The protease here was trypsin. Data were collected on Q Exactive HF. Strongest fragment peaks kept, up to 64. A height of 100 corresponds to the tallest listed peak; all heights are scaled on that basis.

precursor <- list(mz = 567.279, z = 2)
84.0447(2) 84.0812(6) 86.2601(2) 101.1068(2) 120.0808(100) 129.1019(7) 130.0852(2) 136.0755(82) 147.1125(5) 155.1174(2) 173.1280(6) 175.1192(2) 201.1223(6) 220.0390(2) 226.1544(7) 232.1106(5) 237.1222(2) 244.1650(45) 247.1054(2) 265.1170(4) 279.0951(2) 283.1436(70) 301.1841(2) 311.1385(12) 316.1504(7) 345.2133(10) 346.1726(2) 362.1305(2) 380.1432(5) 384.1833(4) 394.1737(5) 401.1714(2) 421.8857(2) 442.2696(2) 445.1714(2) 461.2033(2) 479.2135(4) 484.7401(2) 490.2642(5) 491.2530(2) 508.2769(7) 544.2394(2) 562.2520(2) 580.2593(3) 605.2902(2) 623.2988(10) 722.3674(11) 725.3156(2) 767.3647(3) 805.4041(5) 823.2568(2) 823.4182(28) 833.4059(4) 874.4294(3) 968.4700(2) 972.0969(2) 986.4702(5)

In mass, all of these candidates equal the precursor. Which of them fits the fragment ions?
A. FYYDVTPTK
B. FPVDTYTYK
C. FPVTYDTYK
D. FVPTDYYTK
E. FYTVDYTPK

E

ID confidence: near certain
Annotation:
120.0808 immonium F
136.0755 immonium Y
283.1436 a2
244.1650 y2
823.4182 y7
311.1385 b2
722.3674 y6
623.2988 y5
345.2133 y3
226.1544 y2-H2O
316.1504 TVD internal
129.1019 y1-H2O
508.2769 y4
84.0812 immonium K-NH3
173.1280 TV-CO internal
201.1223 TV internal
986.4702 y8
147.1125 y1
380.1432 DYT internal
805.4041 y7-H2O
490.2642 y4-H2O
394.1737 b3-H2O
265.1170 YT internal
479.2135 YTVD internal
101.1068 immonium K
237.1222 YT-CO internal
968.4700 y8-H2O
130.0852 y1-NH3
605.2902 y5-H2O
279.0951 DY internal
484.7401 y8-H2O++
491.2530 y4-NH3
247.1054 YT-H2O internal